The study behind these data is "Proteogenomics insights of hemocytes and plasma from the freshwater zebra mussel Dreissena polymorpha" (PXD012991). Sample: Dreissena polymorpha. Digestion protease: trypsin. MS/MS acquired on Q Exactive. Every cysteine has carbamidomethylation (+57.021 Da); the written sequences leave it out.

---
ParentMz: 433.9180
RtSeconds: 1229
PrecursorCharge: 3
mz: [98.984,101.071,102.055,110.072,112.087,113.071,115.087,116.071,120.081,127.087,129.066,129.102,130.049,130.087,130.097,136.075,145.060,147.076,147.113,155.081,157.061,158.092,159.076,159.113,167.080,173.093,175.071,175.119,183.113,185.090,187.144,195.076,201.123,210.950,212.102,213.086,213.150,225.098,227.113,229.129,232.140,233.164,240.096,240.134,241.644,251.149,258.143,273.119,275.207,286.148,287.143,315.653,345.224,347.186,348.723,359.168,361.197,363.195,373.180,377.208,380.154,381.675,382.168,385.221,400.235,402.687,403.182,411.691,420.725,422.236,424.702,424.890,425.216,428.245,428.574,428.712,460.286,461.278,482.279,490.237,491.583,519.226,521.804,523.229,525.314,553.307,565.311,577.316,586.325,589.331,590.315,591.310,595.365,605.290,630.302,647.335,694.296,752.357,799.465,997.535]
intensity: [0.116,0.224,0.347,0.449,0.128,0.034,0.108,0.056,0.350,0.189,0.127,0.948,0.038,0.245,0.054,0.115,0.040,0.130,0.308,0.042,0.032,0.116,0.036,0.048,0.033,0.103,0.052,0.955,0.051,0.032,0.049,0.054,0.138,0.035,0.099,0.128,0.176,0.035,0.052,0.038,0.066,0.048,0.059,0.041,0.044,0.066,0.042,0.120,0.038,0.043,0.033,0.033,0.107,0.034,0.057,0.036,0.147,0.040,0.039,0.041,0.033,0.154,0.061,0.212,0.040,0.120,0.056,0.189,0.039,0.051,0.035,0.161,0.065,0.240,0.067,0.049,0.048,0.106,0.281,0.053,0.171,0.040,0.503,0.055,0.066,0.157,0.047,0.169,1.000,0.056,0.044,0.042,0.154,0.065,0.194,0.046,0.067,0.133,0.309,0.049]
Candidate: KESRPIETLAR
Reliability: firm
Mods: none | Formula: C55H98N18O18 | Matched intensity: 33% | Bond coverage: 7 of 10 | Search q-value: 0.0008 | Protein: Protein HTATIP2 (DPMN_006540, A0A9D4RXK1) | Species: Dreissena polymorpha | Observed mass: 1298.732 Da
Annotation: imm(E) (102.06), imm(R-NH3) (112.09), y1-NH3 (158.09), b3^2 (173.09), y1 (175.12), y2-NH3 (229.13), b2-H2O (240.13), b2 (258.14), ESR internal (373.18), y7^2 (400.24), b7^2 (420.73), parent-NH3^3 (428.25), y4 (460.29), y9^2 (521.80), y10-H2O^2 (577.32), y10^2 (586.33), y5 (589.33), y7 (799.47)
Likely interfering peptide: IRDPATGEVSQK/3 at m/z 434.23, with y1 (147.11), b3 (385.22), b5 (553.31), y5 (590.32), y6 (647.34)